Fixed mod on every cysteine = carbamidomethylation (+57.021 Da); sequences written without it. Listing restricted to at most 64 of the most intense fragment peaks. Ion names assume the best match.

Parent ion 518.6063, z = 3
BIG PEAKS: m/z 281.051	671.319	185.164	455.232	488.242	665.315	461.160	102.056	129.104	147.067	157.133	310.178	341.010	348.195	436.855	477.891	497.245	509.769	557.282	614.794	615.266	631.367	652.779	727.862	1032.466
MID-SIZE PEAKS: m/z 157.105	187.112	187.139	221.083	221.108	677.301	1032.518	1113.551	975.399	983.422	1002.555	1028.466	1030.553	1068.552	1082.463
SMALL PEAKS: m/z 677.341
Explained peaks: y2 at 310.178, y10 at 1113.551, y10++ at 557.282, y11++ at 614.794, y13++ at 727.862, b10 at 1030.553, y1-H2O at 129.104, a2 at 185.164, a10 at 1002.555
Top candidate: VLLDSKDSTAVDYK
Match probability: 90%
Alternatives: none
Mods: none; Molecular formula: C68H112N16O25; Calculated monoisotopic mass: 1552.7985 Da; Mass error: -0.9 ppm; Matched intensity: 21%; Bond coverage: 5 of 13; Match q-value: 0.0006; Residues the ladder does not order: S5-A10, V11-D12, Y13-K14

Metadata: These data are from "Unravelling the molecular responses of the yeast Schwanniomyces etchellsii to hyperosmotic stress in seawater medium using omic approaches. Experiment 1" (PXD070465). Sample details: organism: Schwanniomyces etchellsii; strain: CECT 11406; material: yeast cells. Digested with trypsin. The peptides were measured on TripleTOF 6600+.